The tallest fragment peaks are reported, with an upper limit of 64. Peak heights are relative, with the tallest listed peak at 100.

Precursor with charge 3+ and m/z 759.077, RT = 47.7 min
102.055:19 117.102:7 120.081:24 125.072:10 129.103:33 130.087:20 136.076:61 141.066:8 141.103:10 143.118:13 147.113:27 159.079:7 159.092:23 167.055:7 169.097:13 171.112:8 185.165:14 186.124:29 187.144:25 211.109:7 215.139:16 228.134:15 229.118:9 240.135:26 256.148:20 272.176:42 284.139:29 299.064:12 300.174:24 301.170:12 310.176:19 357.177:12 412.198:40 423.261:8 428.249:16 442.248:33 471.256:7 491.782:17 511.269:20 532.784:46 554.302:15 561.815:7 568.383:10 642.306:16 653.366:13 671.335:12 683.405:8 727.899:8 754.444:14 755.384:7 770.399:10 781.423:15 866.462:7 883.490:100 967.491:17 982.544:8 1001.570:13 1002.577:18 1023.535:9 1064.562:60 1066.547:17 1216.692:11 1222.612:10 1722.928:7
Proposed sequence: [+57.0215]-IVKGIDAEVASAPWQVMLYK, probability 70%; alternatively IVK[+57.0215]GIDAEVASAPWQVMLYK, probability 15%
Too few site-determining ions to place the modification firmly.
Peaks accounted for (first sequence):
ion	m/z
y1	147.113
y2	310.176
y3	423.261
y4	554.302
y5	653.366
y6	781.423
y7	967.491
y8	1064.562
y8^2	532.784
y10	1222.612
b1	171.112
b5	568.383
b6	683.405
b7	754.444
b8	883.490
b8^2	442.248
b9	982.544
b9^2	491.782
y1-H2O	129.103
y1-NH3	130.087
b8-NH3	866.462
b11-H2O^2	561.815
a1	143.118
int(AP-CO)	141.103
int(AP)	169.097
int(KG)	186.124
int(QV)	228.134
int(ID)	229.118
int(PW)	284.139
int(GIDA)	357.177
int(PWQ)	412.198
int(PWQV)	511.269
int(PWQVM)	642.306
imm. E	102.055
imm. Y	136.076
imm. W	159.092

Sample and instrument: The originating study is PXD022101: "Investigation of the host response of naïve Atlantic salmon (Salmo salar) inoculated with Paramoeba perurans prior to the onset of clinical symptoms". The sample was sourced from Salmo salar. The sample: material: blood serum. Digest: trypsin. The peptide ions were fragmented by HCD; the mass spectrometer was Q Exactive.